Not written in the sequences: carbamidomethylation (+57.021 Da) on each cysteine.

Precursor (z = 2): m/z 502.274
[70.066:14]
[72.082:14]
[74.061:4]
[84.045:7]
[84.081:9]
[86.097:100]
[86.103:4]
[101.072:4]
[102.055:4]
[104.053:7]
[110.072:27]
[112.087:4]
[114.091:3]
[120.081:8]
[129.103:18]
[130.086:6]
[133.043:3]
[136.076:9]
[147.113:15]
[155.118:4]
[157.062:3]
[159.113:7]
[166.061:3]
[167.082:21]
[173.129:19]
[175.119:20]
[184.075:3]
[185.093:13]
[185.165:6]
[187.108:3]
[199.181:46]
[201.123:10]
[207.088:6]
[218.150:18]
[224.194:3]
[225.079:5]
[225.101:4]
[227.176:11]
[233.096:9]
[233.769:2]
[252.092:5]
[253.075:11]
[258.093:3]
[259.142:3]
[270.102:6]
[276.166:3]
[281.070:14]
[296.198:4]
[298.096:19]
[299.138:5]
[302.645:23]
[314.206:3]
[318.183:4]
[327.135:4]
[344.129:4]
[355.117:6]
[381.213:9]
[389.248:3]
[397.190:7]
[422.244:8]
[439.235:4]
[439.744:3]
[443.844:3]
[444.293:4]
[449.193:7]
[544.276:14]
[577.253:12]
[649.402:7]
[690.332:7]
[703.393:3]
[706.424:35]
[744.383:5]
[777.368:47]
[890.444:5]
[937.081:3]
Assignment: ILSLQCNR, probability 99%
PTMs: only the fixed ones | Chemical formula: C41H74N14O13S | Share of listed intensity explained: 36% | Bonds covered: 6 of 7 | From protein: Protein phosphatase 1 regulatory subunit 7 (EmuJ_000429200, A0A068Y4F4) | Protein's organism: Echinococcus multilocularis
Assignments: 84.045 [immonium Q-NH3], 86.097 [immonium L/I], 101.072 [immonium Q], 112.087 [immonium R-NH3], 133.043 [immonium C(cam)], 175.119 [y1], 199.181 [a2], 227.176 [b2], 296.198 [b3-H2O], 314.206 [b3], 449.193 [y3], 577.253 [y4], 690.332 [y5], 777.368 [y6], 890.444 [y7]
Another precursor seems to contribute: CHGFLITR (2+), giving 276.166 [y2], 298.096 [b2], 355.117 [b3], 389.248 [y3], 649.402 [y5], 706.424 [y6]

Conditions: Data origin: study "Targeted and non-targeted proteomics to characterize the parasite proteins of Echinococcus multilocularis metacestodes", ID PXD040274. The sample originates from Echinococcus multilocularis. Sample conditions: material: metacestode vesicle tissue; method: nanoLC C18, Q Exactive, data-dependent label-free. Enzymatic digestion was performed using trypsin. For these spectra the fragmentation method was HCD.